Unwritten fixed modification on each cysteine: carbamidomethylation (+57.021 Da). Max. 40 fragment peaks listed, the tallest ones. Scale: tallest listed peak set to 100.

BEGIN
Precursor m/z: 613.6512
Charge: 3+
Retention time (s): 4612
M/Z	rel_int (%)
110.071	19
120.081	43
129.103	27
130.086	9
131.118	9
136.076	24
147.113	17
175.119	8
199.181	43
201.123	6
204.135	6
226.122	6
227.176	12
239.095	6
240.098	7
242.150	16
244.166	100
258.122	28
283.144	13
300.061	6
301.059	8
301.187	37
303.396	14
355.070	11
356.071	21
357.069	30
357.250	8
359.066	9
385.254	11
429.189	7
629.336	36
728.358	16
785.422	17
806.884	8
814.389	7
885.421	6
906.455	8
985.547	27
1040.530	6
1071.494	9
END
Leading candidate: LIAYGHITGNAPDSGAPGK
Match confidence: 0.90
Mods: none
Chemical formula: C81H127N23O26
Monoisotopic mass: 1837.9323 Da
Error: -0.3 ppm
Bond coverage: 6 of 18
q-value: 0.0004
Protein: Brefeldin A-inhibited guanine nucleotide-exchange protein 2 (ARFGEF2, Q9Y6D5)
Residues the ladder does not order: A3-I7, T8-A11, P12-A16
Peak assignments: 110.071 is imm. H, 129.103 is y1-H2O, 130.086 is y1-NH3, 136.076 is imm. Y, 147.113 is y1, 199.181 is a2, 204.135 is y2, 227.176 is b2, 301.187 is y3, 429.189 is internal-AYGH, 728.358 is y8, 806.884 is y17^2, 1071.494 is y12

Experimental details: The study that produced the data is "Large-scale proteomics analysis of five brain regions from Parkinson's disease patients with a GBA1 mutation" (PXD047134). The material is from Homo sapiens. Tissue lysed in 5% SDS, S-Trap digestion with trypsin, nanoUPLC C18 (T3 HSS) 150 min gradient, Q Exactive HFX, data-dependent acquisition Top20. Digestion: trypsin. Fragmentation | HCD.